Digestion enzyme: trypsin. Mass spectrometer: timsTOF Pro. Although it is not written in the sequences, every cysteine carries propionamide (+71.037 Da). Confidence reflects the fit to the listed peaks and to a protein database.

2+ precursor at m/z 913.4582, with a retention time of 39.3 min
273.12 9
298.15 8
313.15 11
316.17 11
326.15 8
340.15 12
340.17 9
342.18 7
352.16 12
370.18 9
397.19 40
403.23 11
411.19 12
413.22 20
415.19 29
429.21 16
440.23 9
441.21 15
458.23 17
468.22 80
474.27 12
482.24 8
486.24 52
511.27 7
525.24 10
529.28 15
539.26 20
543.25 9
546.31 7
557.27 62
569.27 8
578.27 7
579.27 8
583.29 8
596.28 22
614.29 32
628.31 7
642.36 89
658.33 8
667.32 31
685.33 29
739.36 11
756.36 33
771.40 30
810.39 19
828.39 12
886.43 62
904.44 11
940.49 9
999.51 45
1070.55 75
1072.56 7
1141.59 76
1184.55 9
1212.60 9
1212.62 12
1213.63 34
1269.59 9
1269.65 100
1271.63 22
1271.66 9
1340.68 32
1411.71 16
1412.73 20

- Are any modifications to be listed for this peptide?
  Modifications to report: none.

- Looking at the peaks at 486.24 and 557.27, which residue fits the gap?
  Taking the difference yields 71.03, in agreement with alanine (A), residue mass 71.04.

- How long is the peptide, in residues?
  It contains 22 residues.

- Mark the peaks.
  y14 1269.65, y7 642.36, b7-H2O 468.22, y12 1141.59, y11 1070.55, y9 886.43, b8 557.27, b7 486.24, y10 999.51, b6-H2O 397.19, b11 756.36, b9 614.29, y15 1340.68, b10-H2O 667.32, y8 771.40, b6 415.19, b10 685.33, b9-H2O 596.28, y16 iso1 1412.73, b8-H2O 539.26, a7 458.23, y16 1411.71, y13 1212.62, y5 474.27, prec-H2O 2+ 904.44, y4 403.23, b13 940.49, b4 273.12, b15 1184.55, b5-H2O 326.15

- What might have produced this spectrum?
  GAGSAAAAGAAALDEPAAAGQK (confidence 99%)

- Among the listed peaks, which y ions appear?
  y4, y5, y7, y8, y9, y10, y11, y12, y13, y14, y15 and y16.

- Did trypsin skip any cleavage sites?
  No.

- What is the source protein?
  Diacylglycerol kinase iota (DGKI, O75912), residues 91 to 112.